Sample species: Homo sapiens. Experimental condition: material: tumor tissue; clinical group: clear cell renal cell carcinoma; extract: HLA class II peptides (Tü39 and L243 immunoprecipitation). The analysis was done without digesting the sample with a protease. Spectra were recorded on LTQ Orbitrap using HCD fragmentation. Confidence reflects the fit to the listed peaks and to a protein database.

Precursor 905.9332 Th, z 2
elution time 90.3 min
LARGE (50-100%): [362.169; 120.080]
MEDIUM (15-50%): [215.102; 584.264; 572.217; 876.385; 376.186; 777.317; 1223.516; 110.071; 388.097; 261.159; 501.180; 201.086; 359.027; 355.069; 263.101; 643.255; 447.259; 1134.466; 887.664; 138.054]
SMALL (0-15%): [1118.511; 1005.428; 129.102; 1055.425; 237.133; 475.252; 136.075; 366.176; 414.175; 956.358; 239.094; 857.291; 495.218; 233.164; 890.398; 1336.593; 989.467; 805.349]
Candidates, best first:
- VDFLIAEYFEHVEEA (confidence 0.90)
Elemental formula: C85H119N17O27
Calculated monoisotopic mass: 1809.8461 Da
Precursor mass error: +3.2 ppm
Share of listed intensity explained: 63%
Cleavages seen: 5 of 14
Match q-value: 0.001
Observed mass: 1809.852 Da
Residues the ladder does not order: V1-D2, A6-E10, H11-A15
Ions assigned: y5 = 584.264, y10 = 1223.516, y11 +I = 1336.593, b2 +VD = 215.102, b3 +F = 362.169, b4 +L = 475.252, y2-H2O = 201.086, y8-H2O = 1005.428, y9-H2O = 1134.466, a4 = 447.259, FL-CO internal = 233.164, HV internal = 237.133, FL internal = 261.159, DF internal = 263.101, EHV internal = 366.176, DFL internal = 376.186, FEH internal = 414.175, EHVE internal = 495.218, imm H = 110.071, imm F = 120.080, imm Y = 136.075